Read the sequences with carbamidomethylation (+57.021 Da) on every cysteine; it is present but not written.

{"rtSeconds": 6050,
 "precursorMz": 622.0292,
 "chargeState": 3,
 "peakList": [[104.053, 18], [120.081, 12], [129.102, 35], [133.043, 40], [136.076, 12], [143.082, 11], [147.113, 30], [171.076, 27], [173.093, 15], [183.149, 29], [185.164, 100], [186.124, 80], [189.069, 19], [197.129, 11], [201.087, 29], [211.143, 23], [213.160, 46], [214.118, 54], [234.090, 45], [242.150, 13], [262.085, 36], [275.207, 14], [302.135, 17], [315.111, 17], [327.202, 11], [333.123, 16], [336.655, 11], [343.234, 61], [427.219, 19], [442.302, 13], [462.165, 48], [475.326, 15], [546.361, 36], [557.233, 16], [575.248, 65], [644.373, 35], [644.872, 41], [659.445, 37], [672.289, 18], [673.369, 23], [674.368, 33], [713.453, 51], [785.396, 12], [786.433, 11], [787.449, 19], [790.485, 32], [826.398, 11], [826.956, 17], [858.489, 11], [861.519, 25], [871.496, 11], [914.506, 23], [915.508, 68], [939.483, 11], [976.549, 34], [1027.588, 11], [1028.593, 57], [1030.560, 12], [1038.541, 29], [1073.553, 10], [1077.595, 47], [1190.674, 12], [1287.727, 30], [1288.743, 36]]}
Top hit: LVAITHMSNALGTIVPVK (highly likely, 90%)
PTMs: none
Formula: C84H146N22O23S
Matched intensity: 21%
Measured neutral mass: 1863.066 Da
Residues the ladder does not order: L1-V2, A3-A10, G12-I14, P16-V17
Peaks accounted for:
147.113: y1
343.234: y3
442.302: y4
713.453: y7
213.160: b2
1038.541: b10
129.102: y1-18
185.164: a2
104.053: imm(M)
Likely interfering peptide: CTAEIPLTDAMIASLKK, 3+, precursor 621.33. Ions: b2 262.085, y2 275.207, b3 333.123, b4 462.165, y4 475.326, y5 546.361, b5 575.248, y6 659.445, y7 790.485, y8 861.519, y9 976.549, y10 1077.595, y11 1190.674, y12 1287.727

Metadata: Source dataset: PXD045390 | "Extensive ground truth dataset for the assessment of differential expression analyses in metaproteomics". The peptides result from digestion with trypsin. Spectra from Orbitrap Exploris 480, fragmentation method HCD.